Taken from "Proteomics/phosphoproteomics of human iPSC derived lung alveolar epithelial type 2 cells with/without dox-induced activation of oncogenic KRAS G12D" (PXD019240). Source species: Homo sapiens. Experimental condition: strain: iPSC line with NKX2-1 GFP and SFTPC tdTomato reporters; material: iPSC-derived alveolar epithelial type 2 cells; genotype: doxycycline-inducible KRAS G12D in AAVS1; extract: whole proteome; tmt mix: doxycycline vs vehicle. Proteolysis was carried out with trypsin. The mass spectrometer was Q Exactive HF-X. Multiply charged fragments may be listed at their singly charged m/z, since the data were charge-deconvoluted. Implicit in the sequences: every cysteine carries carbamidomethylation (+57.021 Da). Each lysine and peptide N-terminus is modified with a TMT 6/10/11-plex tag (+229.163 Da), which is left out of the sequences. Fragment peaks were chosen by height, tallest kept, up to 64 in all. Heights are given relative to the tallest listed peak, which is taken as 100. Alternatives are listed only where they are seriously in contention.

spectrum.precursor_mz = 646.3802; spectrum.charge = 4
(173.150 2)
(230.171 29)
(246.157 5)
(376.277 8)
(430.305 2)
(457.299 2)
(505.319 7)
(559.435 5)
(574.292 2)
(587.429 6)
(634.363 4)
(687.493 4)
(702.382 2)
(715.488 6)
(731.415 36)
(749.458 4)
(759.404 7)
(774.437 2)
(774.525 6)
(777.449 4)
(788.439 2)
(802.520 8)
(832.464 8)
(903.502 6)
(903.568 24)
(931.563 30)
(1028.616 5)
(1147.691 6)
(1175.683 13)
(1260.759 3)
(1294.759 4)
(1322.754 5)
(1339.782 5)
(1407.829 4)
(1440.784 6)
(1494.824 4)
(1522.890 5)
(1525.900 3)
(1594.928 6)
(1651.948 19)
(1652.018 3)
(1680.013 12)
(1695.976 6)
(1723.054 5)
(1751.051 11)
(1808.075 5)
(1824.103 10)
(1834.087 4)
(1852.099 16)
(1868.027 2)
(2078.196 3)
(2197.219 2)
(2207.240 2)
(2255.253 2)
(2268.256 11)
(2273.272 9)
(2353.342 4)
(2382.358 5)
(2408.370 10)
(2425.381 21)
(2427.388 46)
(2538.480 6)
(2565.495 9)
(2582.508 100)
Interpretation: KQSEPFFKATPEEK
Match confidence: 99%
Modifications: only the fixed ones
Calculated mass: 2581.4927 Da
Mass error: -0.4 ppm
Share of listed intensity explained: 68%
Cleavages seen: 13 of 13
Source protein: Glucose-6-phosphate 1-dehydrogenase (G6PD, P11413)
Protein positions: 82-95
Species: Homo sapiens
Order not shown by the fragments: none
Peak assignments: 230.17 = whole tag, 376.28 = y1+, 505.32 = y2+, 559.44 = a1+, 587.43 = b1+, 634.36 = y3+, 687.49 = a2+, 715.49 = b2+, 731.42 = y4+, 749.46 = internal PFFK, 774.53 = a3+, 802.52 = b3+, 832.46 = y5+, 903.50 = y6+, 903.57 = a4+, 931.56 = b4+, 1028.62 = b5+, 1147.69 = a6+, 1175.68 = b6+, 1260.76 = y7+, 1294.76 = a7+, 1322.75 = b7+, 1407.83 = y8+, 1651.95 = y10+, 1652.02 = a8+, 1680.01 = b8+, 1723.05 = a9+, 1751.05 = b9+, 1824.10 = a10+, 1834.09 = b10-H2O+, 1852.10 = b10+, 1868.03 = y12+, 2078.20 = b12+, 2207.24 = b13+, 2582.51 = p+